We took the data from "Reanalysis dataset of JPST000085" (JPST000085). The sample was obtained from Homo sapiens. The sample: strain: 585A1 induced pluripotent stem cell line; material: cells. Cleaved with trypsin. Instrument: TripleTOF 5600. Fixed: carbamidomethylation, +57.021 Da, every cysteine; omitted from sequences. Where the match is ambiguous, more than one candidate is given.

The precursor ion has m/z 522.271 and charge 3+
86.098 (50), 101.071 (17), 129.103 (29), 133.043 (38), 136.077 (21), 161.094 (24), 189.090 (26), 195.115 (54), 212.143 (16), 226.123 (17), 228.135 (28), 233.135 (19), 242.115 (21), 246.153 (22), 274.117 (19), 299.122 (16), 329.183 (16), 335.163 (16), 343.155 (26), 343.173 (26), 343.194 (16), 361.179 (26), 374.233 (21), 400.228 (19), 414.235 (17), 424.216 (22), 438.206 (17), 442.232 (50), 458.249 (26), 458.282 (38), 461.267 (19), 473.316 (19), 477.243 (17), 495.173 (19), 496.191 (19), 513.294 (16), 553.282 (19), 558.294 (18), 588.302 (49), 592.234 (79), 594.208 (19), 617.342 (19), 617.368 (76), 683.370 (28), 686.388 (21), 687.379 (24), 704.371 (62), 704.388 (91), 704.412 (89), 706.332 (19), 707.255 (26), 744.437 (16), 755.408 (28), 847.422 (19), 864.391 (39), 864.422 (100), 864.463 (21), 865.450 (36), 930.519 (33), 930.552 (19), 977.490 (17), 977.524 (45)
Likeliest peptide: STATVQICSGSVNLK
Confidence: firm, 99%
Modified residues: only the fixed ones | Elemental formula: C64H113N19O24S | Theoretical neutral mass: 1563.7927 Da | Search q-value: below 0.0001 | Source protein: Protein odr-4 homolog (ODR4, Q5SWX8) | Position in protein: 268-282 | Protein's organism: Homo sapiens | Neutral mass: 1563.791 Da
Interpreted peaks: 86.098 -> Imm-L/I; 101.071 -> Imm-Q; 129.103 -> y1-H2O+; 133.043 -> Imm-C(cam); 161.094 -> a2+; 189.090 -> b2+; 242.115 -> b3-H2O+; 329.183 -> internal TVQ; 343.155 -> b4-H2O+; 361.179 -> b4+; 374.233 -> y3+; 414.235 -> internal SVNL; 442.232 -> b5-H2O+; 473.316 -> y4+; 553.282 -> y10++; 588.302 -> b6+; 617.368 -> y6+; 683.370 -> b7-H2O+; 686.388 -> y7-H2O+; 687.379 -> y7-NH3+; 704.388 -> y7+; 864.422 -> y8+; 977.524 -> y9+